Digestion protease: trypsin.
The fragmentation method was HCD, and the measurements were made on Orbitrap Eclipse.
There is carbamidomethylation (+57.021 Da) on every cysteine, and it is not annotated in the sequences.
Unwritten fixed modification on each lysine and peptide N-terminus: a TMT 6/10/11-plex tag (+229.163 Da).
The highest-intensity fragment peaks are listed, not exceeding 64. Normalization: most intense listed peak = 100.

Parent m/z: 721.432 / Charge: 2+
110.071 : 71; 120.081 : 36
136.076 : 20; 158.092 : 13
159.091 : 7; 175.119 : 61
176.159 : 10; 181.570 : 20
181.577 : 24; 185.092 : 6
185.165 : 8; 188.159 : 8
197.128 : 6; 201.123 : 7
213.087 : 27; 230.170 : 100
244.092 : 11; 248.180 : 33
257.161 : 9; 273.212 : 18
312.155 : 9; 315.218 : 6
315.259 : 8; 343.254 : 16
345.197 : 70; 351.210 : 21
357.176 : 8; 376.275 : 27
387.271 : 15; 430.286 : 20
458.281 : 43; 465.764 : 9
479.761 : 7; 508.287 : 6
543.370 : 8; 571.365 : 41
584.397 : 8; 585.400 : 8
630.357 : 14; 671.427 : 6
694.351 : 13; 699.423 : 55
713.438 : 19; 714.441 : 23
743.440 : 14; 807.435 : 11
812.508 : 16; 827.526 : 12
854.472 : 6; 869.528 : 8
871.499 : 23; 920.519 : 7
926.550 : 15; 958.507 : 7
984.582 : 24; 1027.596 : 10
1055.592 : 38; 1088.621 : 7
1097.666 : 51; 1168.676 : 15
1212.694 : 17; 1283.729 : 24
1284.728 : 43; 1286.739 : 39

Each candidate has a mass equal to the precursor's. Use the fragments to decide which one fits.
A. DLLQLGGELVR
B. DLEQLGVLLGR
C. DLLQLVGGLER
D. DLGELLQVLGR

A - DLLQLGGELVR. Count of matched b and y ions: 16 for A, 5 for B, 11 for C and 5 for D.

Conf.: very high, 99%
Ion assignments: 158.092 (y1-NH3); 175.119 (y1); 230.170 (intact tag); 244.092 (internal GGE); 257.161 (y2-NH3); 345.197 (b1); 357.176 (internal LGGE); 387.271 (y3); 430.286 (a2); 458.281 (b2); 543.370 (a3); 571.365 (b3); 630.357 (y6); 671.427 (a4); 699.423 (b4); 743.440 (y7); 812.508 (b5); 854.472 (y8-NH3); 869.528 (b6); 871.499 (y8); 926.550 (b7); 984.582 (y9); 1027.596 (a8); 1055.592 (b8); 1097.666 (y10); 1168.676 (b9)